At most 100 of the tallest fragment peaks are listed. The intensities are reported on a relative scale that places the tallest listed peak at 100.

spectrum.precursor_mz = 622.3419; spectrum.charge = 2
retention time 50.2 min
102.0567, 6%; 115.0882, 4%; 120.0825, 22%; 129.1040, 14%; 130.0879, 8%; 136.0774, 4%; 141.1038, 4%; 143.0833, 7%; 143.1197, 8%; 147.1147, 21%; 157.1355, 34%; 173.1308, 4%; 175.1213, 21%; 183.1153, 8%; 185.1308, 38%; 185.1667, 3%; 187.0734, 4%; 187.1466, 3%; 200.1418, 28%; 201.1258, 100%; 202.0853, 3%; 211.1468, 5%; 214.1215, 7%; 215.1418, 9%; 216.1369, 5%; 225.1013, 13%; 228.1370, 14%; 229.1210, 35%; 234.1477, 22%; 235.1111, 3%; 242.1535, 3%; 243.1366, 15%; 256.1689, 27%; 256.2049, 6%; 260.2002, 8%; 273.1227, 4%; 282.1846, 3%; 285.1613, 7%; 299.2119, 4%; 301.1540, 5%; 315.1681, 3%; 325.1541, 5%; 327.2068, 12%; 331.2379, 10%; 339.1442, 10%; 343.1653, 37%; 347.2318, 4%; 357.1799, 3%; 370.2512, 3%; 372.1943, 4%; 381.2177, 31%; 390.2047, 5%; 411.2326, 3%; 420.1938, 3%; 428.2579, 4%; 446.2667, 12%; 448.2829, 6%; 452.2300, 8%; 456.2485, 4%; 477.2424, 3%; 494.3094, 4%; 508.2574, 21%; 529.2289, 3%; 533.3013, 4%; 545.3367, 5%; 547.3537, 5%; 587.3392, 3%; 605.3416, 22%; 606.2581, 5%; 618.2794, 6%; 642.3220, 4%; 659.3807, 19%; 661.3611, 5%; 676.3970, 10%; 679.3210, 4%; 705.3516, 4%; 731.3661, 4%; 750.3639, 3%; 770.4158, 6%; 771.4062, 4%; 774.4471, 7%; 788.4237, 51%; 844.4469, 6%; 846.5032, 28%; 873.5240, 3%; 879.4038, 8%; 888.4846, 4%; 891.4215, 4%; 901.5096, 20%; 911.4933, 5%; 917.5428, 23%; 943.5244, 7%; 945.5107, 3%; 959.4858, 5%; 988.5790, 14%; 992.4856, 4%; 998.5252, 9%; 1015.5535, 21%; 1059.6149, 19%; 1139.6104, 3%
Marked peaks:
| m/z | ion |
|---|---|
| 147.1147 | y1 |
| 260.2002 | y2 |
| 331.2379 | y3 |
| 446.2667 | y4 |
| 545.3367 | y5 |
| 659.3807 | y6 |
| 788.4237 | y7 |
| 901.5096 | y8 |
| 1015.5535 | y9 |
| 229.1210 | b2 |
| 343.1653 | b3 |
| 456.2485 | b4 |
| 129.1040 | y1-H2O |
| 130.0879 | y1-NH3 |
| 428.2579 | y4-H2O |
| 770.4158 | y7-H2O |
| 998.5252 | y9-NH3 |
| 325.1541 | b3-H2O |
| 201.1258 | a2 |
| 315.1681 | a3 |
| 357.1799 | internal NIE |
| 102.0567 | Imm-E |
Potential peptides:
* DLNIENVDALK (90%)
Modified residues: none; Error: +19.0 ppm; Matched intensity: 37%; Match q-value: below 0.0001; Taxon: Leuconostoc gasicomitatum; Residues the ladder does not order: D1-L2
Likely also present: ALAAAGLEVTSIK, charge 2, m/z 622.37; its peaks: b2 185.1308, b3 256.1689, b4 327.2068, y3 347.2318, y4 448.2829, y5 547.3537, y6 676.3970, y8 846.5032, y9 917.5428, y10 988.5790, y11 1059.6149

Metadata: The sample: material: bacterial cells; medium: meat simulation medium; time: exponential growth phase. The proteins had been digested by trypsin. These are HCD spectra acquired on Q Exactive HF-X.